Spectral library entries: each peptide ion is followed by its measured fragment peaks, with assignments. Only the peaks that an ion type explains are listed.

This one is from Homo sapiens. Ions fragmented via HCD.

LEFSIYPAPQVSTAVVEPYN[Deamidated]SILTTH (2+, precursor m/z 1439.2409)
moz=1046.515 RelativeIntensity=100 label=y9
moz=243.133 RelativeIntensity=85 label=b2
moz=459.219 RelativeIntensity=67 label=b4-H2O
moz=226.118 RelativeIntensity=66 label=int. PQ
moz=325.187 RelativeIntensity=64 label=int. PQV
moz=156.077 RelativeIntensity=53 label=y1
moz=671.372 RelativeIntensity=48 label=y6
moz=786.398 RelativeIntensity=41 label=y7
moz=358.172 RelativeIntensity=38 label=y3
moz=394.208 RelativeIntensity=38 label=int. PAPQ
moz=257.124 RelativeIntensity=33 label=y2
moz=477.234 RelativeIntensity=30 label=b4
moz=136.076 RelativeIntensity=30 label=Y immonium
moz=471.257 RelativeIntensity=29 label=y4
moz=330.182 RelativeIntensity=27 label=int. FSI-H2O
moz=390.202 RelativeIntensity=24 label=b3
moz=215.139 RelativeIntensity=24 label=a2
moz=425.240 RelativeIntensity=22 label=int. VVEP
moz=1157.548 RelativeIntensity=22 label=y10-H2O
moz=346.139 RelativeIntensity=22 label=int. EFS-H2O
moz=120.081 RelativeIntensity=21 label=F immonium
moz=277.154 RelativeIntensity=21 label=int. IY
moz=1274.628 RelativeIntensity=20 label=y11
moz=584.304 RelativeIntensity=20 label=int. PQVSTA
moz=412.221 RelativeIntensity=19 label=int. PQVS
moz=572.306 RelativeIntensity=18 label=b5-H2O
moz=110.072 RelativeIntensity=18 label=H immonium
moz=346.177 RelativeIntensity=16 label=int. SIY-H2O
moz=1175.559 RelativeIntensity=16 label=y10
moz=235.107 RelativeIntensity=15 label=int. FS
moz=249.160 RelativeIntensity=14 label=int. IY-CO
moz=562.325 RelativeIntensity=13 label=a5
moz=201.123 RelativeIntensity=13 label=int. SI
moz=1028.505 RelativeIntensity=13 label=y9-H2O
moz=580.312 RelativeIntensity=12 label=int. PAPQVS
moz=261.123 RelativeIntensity=12 label=int. YP
moz=1373.699 RelativeIntensity=12 label=y12
moz=689.351 RelativeIntensity=12 label=int. PYN[Deamidated]SIL
moz=364.188 RelativeIntensity=10 label=int. SIY
moz=590.317 RelativeIntensity=10 label=b5
moz=1632.810 RelativeIntensity=10 label=y15
moz=169.097 RelativeIntensity=10 label=int. PA
moz=463.180 RelativeIntensity=10 label=int. PYN[Deamidated]S
moz=376.149 RelativeIntensity=10 label=int. PYN[Deamidated]
moz=233.128 RelativeIntensity=10 label=int. YP-CO
moz=239.114 RelativeIntensity=9 label=y2-H2O
moz=735.372 RelativeIntensity=9 label=b6-H2O
moz=332.160 RelativeIntensity=9 label=int. YPA
moz=227.175 RelativeIntensity=9 label=int. IL
moz=173.128 RelativeIntensity=8 label=int. SI-CO
moz=348.191 RelativeIntensity=8 label=int. FSI
moz=277.119 RelativeIntensity=8 label=int. EF
moz=449.236 RelativeIntensity=8 label=a4
moz=364.147 RelativeIntensity=8 label=int. EFS
moz=576.265 RelativeIntensity=7 label=int. PYN[Deamidated]SI
moz=1957.005 RelativeIntensity=7 label=y18
ID confidence: 99%